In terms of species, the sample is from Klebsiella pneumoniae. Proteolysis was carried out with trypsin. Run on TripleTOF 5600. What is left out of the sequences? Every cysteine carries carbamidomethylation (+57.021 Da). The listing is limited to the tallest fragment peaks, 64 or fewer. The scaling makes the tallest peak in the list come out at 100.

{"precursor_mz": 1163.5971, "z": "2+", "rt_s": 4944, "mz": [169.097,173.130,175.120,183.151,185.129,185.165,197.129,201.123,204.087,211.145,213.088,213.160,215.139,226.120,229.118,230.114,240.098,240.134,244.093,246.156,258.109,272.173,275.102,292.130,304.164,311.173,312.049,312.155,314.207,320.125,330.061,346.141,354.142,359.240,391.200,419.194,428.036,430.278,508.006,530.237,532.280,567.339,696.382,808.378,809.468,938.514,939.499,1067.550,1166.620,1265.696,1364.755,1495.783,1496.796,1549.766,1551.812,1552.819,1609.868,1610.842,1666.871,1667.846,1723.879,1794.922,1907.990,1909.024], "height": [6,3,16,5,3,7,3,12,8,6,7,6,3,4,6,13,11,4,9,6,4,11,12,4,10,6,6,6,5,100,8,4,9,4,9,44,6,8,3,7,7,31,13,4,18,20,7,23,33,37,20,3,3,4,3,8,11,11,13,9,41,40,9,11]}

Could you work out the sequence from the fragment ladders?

The neutral mass of the precursor (m/z 1163.5971, 2+) is 2325.180 Da.

The y series goes from the C-terminus, and its starting value is water plus a proton (19.018):
y1 175.120: +156.102 = R
y2 246.156: +71.036 = A
y3 359.240: +113.084 = L/I
y4 430.278: +71.038 = A
y5 567.339: +137.061 = H
y6 696.382: +129.043 = E
y7 809.468: +113.086 = L/I
y8 938.514: +129.046 = E
y9 1067.550: +129.036 = E
y10 1166.620: +99.070 = V
y11 1265.696: +99.076 = V
y12 1364.755: +99.059 = V
y13 1495.783: +131.028 = M
y14 1552.819: +57.036 = G
y? 1666.871: +114.052 = a gap consistent with N, or G + G
y? 1723.879: +57.008 = G
y? 1794.922: +71.043 = A
y? 1907.990: +113.068 = L/I
Going from the last y ion to the whole peptide (MH+): 418.20 = a gap, left open

b series, read from the N-terminus, beginning at a proton (1.007):
b? 320.125: +319.118 = a gap, left open
b? 419.194: +99.069 = V
b? 532.280: +113.086 = L/I

What the steps support is [319.118 Da]VLAG[114.052 Da]GMVVVEELEHALAR; they leave the rest open. Each L may be isoleucine.

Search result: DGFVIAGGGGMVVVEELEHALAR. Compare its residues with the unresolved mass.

Gap 319.118 -> DGF (319.117)
Gap 114.052 -> GG (114.043)
Peptide mass: 2325.179 Da (calculated).

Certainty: 99%
Assignments: 175.120 -> y1, 185.129 -> internal IA, 185.165 -> internal VI-CO, 201.123 -> internal VE-CO, 213.160 -> internal VI, 229.118 -> internal VE, 246.156 -> y2, 292.130 -> a3, 304.164 -> internal GFV, 320.125 -> b3, 359.240 -> y3, 391.200 -> a4, 419.194 -> b4, 430.278 -> y4, 532.280 -> b5, 567.339 -> y5, 696.382 -> y6, 809.468 -> y7, 938.514 -> y8, 1067.550 -> y9, 1166.620 -> y10, 1265.696 -> y11, 1364.755 -> y12, 1495.783 -> y13, 1496.796 -> y13 M+1, 1552.819 -> y14, 1609.868 -> y15, 1666.871 -> y16, 1723.879 -> y17, 1794.922 -> y18, 1907.990 -> y19